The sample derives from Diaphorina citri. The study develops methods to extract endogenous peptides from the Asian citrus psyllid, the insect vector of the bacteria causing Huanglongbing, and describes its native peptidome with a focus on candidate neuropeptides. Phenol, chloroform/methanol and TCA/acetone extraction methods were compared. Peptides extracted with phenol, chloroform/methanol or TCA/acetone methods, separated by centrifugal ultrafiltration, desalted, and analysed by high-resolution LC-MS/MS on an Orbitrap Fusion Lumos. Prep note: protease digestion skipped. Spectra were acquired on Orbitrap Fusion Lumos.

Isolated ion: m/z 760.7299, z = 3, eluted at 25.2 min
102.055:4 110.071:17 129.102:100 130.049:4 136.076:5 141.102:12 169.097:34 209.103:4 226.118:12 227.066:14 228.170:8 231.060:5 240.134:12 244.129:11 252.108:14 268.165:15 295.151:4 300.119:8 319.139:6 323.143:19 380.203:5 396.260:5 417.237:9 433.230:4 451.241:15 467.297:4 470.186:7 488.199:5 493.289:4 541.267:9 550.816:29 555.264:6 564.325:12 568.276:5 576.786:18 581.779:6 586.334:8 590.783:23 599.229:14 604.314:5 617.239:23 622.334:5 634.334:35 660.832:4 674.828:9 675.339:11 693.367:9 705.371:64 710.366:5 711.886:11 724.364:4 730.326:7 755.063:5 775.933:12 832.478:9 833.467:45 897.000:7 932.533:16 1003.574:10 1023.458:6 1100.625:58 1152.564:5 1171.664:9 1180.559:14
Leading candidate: [Acetyl]-SDDKELKGGHAPAVKAGGMRIT - almost certain
Mods: acetylation on the N-terminus
Precursor mass error: -0.6 ppm
Backbone bonds with an ion: 12 of 21
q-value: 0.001
Source protein: Death-associated protein 1 (LOC103518836, A0A1S3DJB6)
Organism: Diaphorina citri
Measured neutral mass: 2279.168 Da
Order not fixed by the main ion series: D2-K4, G8-H10, G17-T22
Interpreted peaks: 705.37 [y7]; 1100.63 [y11]; 833.47 [y8]; 634.33 [y6]; 169.10 [internal-AP]; 550.82 [y11++]; 617.24 [b5]; 590.78 [b11++]; 110.07 [immonium H]; 932.53 [y9]; 268.17 [internal-PAV]; 252.11 [internal-GGH]; 599.23 [b5-H2O]; 1180.56 [b11]; 227.07 [b2-H2O]; 775.93 [y16++]; 141.10 [internal-AP-CO]; 240.13 [internal-APA]; 244.13 [internal-DK]; 711.89 [y15++]; 1003.57 [y10]; 674.83 [b13++]; 832.48 [y17++]; 1171.66 [y12]; 417.24 [y8++]; 300.12 [b5-H2O++]; 586.33 [y12++]; 228.17 [internal-VK]; 730.33 [b6]; 470.19 [b4-H2O]; 897.00 [y18++]; 555.26 [b10++]; 581.78 [b11-H2O++]; 380.20 [internal-KGGH]; 231.06 [internal-DD]; 396.26 [internal-PAVK]; 488.20 [b4]; 1152.56 [a11]; 130.05 [b1]; 209.10 [internal-HA]; 724.36 [b14++]; 467.30 [internal-PAVKA]; 102.06 [a1]; 493.29 [y10-H2O++]